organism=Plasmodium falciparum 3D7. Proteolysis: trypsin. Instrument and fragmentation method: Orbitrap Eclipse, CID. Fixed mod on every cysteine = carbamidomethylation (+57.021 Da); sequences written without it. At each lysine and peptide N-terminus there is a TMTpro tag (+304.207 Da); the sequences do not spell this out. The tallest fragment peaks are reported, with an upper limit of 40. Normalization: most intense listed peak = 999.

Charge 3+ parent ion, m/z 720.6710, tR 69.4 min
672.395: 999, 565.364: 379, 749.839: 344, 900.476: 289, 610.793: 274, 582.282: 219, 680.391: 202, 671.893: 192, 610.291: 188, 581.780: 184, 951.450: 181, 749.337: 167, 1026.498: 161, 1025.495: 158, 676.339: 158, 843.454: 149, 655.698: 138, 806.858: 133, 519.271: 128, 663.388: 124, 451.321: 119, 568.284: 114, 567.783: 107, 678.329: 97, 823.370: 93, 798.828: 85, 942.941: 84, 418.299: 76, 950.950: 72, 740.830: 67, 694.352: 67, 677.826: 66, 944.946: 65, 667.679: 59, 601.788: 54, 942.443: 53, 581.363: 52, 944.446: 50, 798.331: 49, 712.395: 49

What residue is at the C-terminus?
Lysine, written K.

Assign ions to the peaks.
451.321 (y(1)); 565.364 (y(2)); 680.391 (y(3)); 843.454 (y(4)); 900.476 (y(5)); 519.271 (y(6)++); 418.299 (b(1)); 581.363 (b(2)); 798.331 (b(10)++); 567.783 (y(7)-H2O++); 1025.495 (b(6)-H3PO4); 581.780 (b(7)-H3PO4++); 610.291 (b(8)-H3PO4++); 749.337 (b(10)-H3PO4++); 568.284 (y(7)-H2O++ isotope); 582.282 (b(7)-H3PO4++ isotope); 610.793 (b(8)-H3PO4++ isotope); 798.828 (b(10)++ isotope); 1026.498 (b(6)-H3PO4 isotope)

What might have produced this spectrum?
IYMES[+79.9663]DHGYDNK
Reliability: 0.99

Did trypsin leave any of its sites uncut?
No, none.